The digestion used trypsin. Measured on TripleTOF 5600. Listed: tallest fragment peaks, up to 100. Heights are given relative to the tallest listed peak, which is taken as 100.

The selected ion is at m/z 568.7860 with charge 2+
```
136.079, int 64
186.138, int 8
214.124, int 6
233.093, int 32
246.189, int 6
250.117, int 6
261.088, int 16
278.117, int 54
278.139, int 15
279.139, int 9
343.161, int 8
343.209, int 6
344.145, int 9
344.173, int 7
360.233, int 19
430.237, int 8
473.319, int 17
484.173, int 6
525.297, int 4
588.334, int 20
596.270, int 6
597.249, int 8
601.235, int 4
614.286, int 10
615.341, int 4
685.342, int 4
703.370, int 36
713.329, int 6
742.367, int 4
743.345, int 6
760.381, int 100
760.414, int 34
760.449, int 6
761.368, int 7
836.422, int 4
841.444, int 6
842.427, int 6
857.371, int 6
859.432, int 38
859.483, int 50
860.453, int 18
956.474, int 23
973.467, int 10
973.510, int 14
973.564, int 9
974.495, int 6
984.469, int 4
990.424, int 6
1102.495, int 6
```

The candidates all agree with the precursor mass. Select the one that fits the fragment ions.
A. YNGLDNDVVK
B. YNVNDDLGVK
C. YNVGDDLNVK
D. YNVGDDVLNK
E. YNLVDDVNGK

The answer is C. Matched b and y ions stand at 6 for A, 7 for B, 11 for C, 9 for D and 5 for E.

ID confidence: confident, 99%
Peaks accounted for: y2 at 246.19, y3 at 360.23, y4 at 473.32, y5 at 588.33, y6 at 703.37, y7 at 760.38, y8 at 859.43, y8++ at 430.24, y9 at 973.51, b2 at 278.12, b9 at 990.42, y3-NH3 at 343.21, y6-H2O at 685.34, y7-H2O at 742.37, y7-NH3 at 743.35, y8-H2O at 841.44, y8-NH3 at 842.43, y9-NH3 at 956.47, b2-NH3 at 261.09, b9-NH3 at 973.47, a1 at 136.08, a2 at 250.12, int(NV) at 214.12, int(DLN) at 343.16, int(DDL) at 344.15